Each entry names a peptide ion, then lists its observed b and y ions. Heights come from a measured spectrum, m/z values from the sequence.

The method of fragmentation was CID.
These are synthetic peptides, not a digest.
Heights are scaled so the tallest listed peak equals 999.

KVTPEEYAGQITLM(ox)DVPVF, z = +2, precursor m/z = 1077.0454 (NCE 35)
[329.218 16] (b3) | [362.207 365] (y3) | [426.271 6] (b4) | [461.276 145] (y4) | [488.243 298] (b9++) | [552.272 60] (b10++) |
[555.314 122] (b5) | [576.303 97] (y5) | [659.338 114] (b12++) | [684.356 162] (b6) | [723.338 123] (y6) | [789.398 78] (b14++) |
[836.422 181] (y7) | [847.420 300] (b7) | [896.445 368] (b16++) | [918.457 227] (b8) | [937.470 409] (y8) | [944.972 232] (b17++) |
[975.478 77] (b9) | [994.506 771] (b18++) | [1050.554 293] (y9) | [1103.537 146] (b10) | [1178.613 95] (y10) | [1216.621 261] (b11) |
[1235.634 76] (y11) | [1306.671 136] (y12) | [1317.668 111] (b12) | [1430.753 115] (b13) | [1469.734 53] (y13) | [1577.788 63] (b14) |
[1598.777 19] (y14) | [1692.815 27] (b15) | [1727.820 42] (y15) | [1791.883 999] (b16) | [1824.872 32] (y16) | [1925.920 7] (y17)

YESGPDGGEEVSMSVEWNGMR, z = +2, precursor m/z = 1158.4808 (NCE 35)
[363.181 23] (y3) | [380.145 5] (b3) | [437.167 4] (b4) | [477.224 65] (y4) | [534.219 3] (b5) | [648.297 5] (y11++) |
[649.246 55] (b6) | [663.303 238] (y5) | [706.268 8] (b7) | [763.289 15] (b8) | [777.340 3] (y13++) | [792.346 643] (y6) |
[834.361 4] (y15++) | [891.414 116] (y7) | [892.332 72] (b9) | [940.401 92] (y17++) | [968.912 223] (y18++) | [978.446 336] (y8) |
[1012.428 441] (y19++) | [1021.375 78] (b10) | [1076.949 15] (y20++) | [1109.487 299] (y9) | [1120.443 330] (b11) | [1196.519 999] (y10) |
[1207.475 61] (b12) | [1295.587 241] (y11) | [1338.515 76] (b13) | [1424.630 193] (y12) | [1425.547 117] (b14) | [1524.616 188] (b15) |
[1553.672 71] (y13) | [1610.694 75] (y14) | [1653.658 125] (b16) | [1667.715 244] (y15) | [1782.742 14] (y16) | [1839.738 47] (b17) |
[1879.795 17] (y17) | [1936.816 18] (y18) | [1953.781 48] (b18)

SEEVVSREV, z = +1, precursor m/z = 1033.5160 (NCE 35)
[346.124 77] (b3) | [403.230 38] (y3) | [445.193 145] (b4) | [490.262 65] (y4) | [544.261 66] (b5) | [589.330 136] (y5) |
[631.293 31] (b6) | [688.399 804] (y6) | [787.394 464] (b7) | [817.441 999] (y7) | [916.437 381] (b8) | [946.484 36] (y8)

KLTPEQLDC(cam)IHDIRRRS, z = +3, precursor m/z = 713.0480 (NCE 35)
[209.630 3] (y3++) | [242.186 47] (b2) | [262.151 9] (y2) | [285.168 5] (b5++) | [343.234 77] (b3) | [344.222 44] (y5++) |
[349.198 9] (b6++) | [401.736 6] (y6++) | [405.740 15] (b7++) | [418.252 16] (y3) | [440.287 11] (b4) | [463.253 22] (b8++) |
[470.265 43] (y7++) | [543.268 33] (b9++) | [569.329 82] (b5) | [599.810 102] (b10++) | [606.823 442] (y9++) | [664.336 474] (y10++) |
[668.340 93] (b11++) | [687.437 137] (y5) | [697.388 105] (b6) | [725.853 11] (b12++) | [782.395 9] (b13++) | [784.907 51] (y12++) |
[802.464 27] (y6) | [810.472 73] (b7) | [849.429 69] (y13++) | [860.446 12] (b14++) | [897.955 999] (y14++) | [925.499 199] (b8) |
[938.497 58] (b15++) | [939.523 248] (y7) | [948.479 777] (y15++) | [1005.021 496] (y16++) | [1016.547 53] (b16++) | [1052.607 2] (y8) |
[1085.530 10] (b9) | [1198.614 10] (b10) | [1212.638 11] (y9) | [1327.665 5] (y10) | [1335.673 2] (b11) | [1450.699 38] (b12)

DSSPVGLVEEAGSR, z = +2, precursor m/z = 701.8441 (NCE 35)
[203.066 2] (b2) | [262.151 21] (y2) | [290.098 6] (b3) | [319.172 73] (y3) | [374.185 1] (y7++) | [387.151 12] (b4) |
[390.210 80] (y4) | [430.727 1] (y8++) | [459.238 4] (y9++) | [486.219 56] (b5) | [519.252 108] (y5) | [543.241 25] (b6) |
[557.299 999] (y11++) | [600.815 348] (y12++) | [644.331 11] (y13++) | [648.295 360] (y6) | [656.325 209] (b7) | [747.363 575] (y7) |
[755.393 132] (b8) | [860.447 93] (y8) | [884.436 54] (b9) | [917.469 347] (y9) | [1013.479 45] (b10) | [1016.537 31] (y10) |
[1084.516 64] (b11) | [1113.590 127] (y11) | [1141.537 24] (b12) | [1200.622 8] (y12) | [1228.569 10] (b13) | [1287.654 1] (y13)

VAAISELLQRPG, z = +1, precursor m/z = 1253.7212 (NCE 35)
[355.234 6] (b4) | [442.266 3] (b5) | [457.252 25] (y4) | [570.336 31] (y5) | [571.309 117] (b6) | [683.420 480] (y6) |
[684.393 188] (b7) | [797.477 115] (b8) | [812.462 75] (y7) | [899.495 49] (y8) | [925.535 69] (b9) | [1012.579 58] (y9) |
[1081.636 999] (b10) | [1083.616 125] (y10) | [1154.653 25] (y11) | [1178.689 68] (b11)

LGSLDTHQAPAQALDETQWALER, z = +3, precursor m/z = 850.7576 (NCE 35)
[304.162 135] (y2) | [337.685 8] (y5++) | [371.229 18] (b4) | [401.714 72] (y6++) | [417.246 505] (y3) | [426.714 23] (b8++) |
[452.238 24] (y7++) | [462.233 12] (b9++) | [486.256 10] (b5) | [488.283 451] (y4) | [510.759 41] (b10++) | [546.278 70] (b11++) |
[574.273 78] (y9++) | [587.304 21] (b6) | [630.815 217] (y10++) | [666.333 165] (y11++) | [674.362 932] (y5) | [702.367 457] (b14++) |
[724.362 51] (b7) | [730.362 91] (y12++) | [759.881 258] (b15++) | [802.421 512] (y6) | [814.407 397] (y14++) | [824.402 583] (b16++) |
[874.926 270] (b17++) | [903.468 558] (y7) | [913.955 36] (y16++) | [923.458 181] (b9) | [938.955 448] (b18++) | [982.485 59] (y17++) |
[1032.511 999] (y8) | [1033.009 525] (y18++) | [1067.514 892] (b20++) | [1090.522 99] (y19++) | [1091.548 73] (b11) | [1124.056 787] (b21++) |
[1147.538 643] (y9) | [1188.577 577] (b22++) | [1190.580 13] (y21++) | [1219.091 13] (y22++) | [1219.607 22] (b12) | [1260.622 116] (y10) |
[1331.659 85] (y11) | [1403.728 17] (b14) | [1518.755 19] (b15) | [1530.755 8] (y13) | [1647.797 13] (b16) | [1748.845 19] (b17)

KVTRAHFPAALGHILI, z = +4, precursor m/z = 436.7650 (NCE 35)
[132.102 80] (y1) | [186.124 1] (b5+++) | [228.171 2] (b2) | [243.163 1] (b4++) | [245.186 29] (y2) | [276.679 1] (y5++) |
[280.833 7] (b7+++) | [313.184 30] (b8+++) | [329.218 1] (b3) | [333.221 220] (y6++) | [336.863 362] (b9+++) | [347.211 17] (b6++) |
[358.270 6] (y3) | [360.542 323] (b10+++) | [368.739 87] (y7++) | [398.237 152] (b11+++) | [404.258 235] (y8++) | [417.244 5] (b12+++) |
[420.580 109] (y12+++) | [420.746 109] (b7++) | [452.784 32] (y9++) | [462.930 172] (b13+++) | [469.272 16] (b8++) | [472.614 1] (y13+++) |
[495.329 58] (y4) | [500.625 999] (b14+++) | [504.791 452] (b9++) | [506.296 57] (y14+++) | [526.319 17] (y10++) | [540.309 661] (b10++) |
[552.350 319] (y5) | [556.357 1] (b5) | [596.851 8] (b11++) | [625.362 9] (b12++) | [630.367 4] (y12++) | [665.434 154] (y6) |
[693.891 79] (b13++) | [736.472 94] (y7) | [750.433 39] (b14++) | [758.941 1] (y14++) | [807.509 6] (y8) | [808.475 1] (y15++) |
[840.484 4] (b7) | [904.561 1] (y9)